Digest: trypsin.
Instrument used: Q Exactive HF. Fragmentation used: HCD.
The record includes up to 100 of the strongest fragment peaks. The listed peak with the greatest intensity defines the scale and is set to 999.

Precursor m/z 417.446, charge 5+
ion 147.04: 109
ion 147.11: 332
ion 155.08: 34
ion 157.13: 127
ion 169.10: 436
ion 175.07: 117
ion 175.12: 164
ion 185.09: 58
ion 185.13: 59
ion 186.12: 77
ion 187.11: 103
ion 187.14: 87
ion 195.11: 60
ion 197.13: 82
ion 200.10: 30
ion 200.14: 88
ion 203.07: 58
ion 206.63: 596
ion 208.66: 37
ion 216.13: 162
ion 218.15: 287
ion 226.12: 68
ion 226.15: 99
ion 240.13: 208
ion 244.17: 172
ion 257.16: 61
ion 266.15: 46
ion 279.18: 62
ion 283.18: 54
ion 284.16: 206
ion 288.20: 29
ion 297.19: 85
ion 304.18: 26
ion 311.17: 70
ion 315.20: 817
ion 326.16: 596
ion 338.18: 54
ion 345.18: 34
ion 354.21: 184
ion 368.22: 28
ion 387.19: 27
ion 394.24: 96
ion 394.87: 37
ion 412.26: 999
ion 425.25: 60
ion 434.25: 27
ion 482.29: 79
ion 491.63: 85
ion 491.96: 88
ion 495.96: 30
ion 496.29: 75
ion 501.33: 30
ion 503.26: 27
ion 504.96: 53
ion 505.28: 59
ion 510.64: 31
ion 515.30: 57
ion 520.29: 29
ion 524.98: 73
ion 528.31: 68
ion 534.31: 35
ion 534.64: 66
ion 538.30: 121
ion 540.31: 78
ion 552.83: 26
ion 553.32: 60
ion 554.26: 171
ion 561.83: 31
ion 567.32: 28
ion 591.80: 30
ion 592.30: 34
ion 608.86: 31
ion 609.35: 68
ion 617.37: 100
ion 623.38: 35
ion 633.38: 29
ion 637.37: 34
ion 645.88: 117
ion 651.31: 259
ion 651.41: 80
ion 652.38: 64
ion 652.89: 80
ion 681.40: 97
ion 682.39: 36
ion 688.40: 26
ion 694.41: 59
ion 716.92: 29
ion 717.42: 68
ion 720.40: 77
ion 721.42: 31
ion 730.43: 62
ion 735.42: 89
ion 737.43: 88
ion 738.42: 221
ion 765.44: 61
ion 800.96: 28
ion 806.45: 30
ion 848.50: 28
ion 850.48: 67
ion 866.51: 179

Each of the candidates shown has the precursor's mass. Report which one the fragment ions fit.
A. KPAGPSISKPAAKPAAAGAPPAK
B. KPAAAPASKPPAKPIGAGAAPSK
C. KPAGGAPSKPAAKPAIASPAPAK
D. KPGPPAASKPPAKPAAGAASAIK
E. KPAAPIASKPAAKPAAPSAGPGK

A, which is KPAGPSISKPAAKPAAAGAPPAK. b and y ions matched to peaks: 24 for A, 8 for B, 10 for C, 7 for D and 6 for E.

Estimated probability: 0.99
Fragment matches:
147.11	y1
218.15	y2
315.20	y3
412.26	y4
206.63	y4++
540.31	y6
682.39	y8
850.48	y10
609.35	y14++
716.92	y16++
652.38	y22+++
226.15	b2
297.19	b3
354.21	b4
538.30	b6
738.42	b8
866.51	b9
482.29	b10++
553.32	b12++
617.37	b13++
491.63	b16+++
515.30	b17+++
800.96	b18++
534.31	b18+++
200.14	y2-H2O
394.24	y4-H2O
279.18	b3-H2O
169.10	b4-NH3++
520.29	b6-H2O
633.38	b7-H2O
720.40	b8-H2O
848.50	b9-H2O
425.25	b9-NH3++
608.86	b13-NH3++
155.08	GP internal
185.09	PS internal
195.11	PP internal
200.10	AAG internal
216.13	SK internal
226.12	PAG internal
240.13	PAA internal
266.15	APP internal
311.17	PAAA internal
491.96	b16+++ 13C
534.64	b18+++ 13C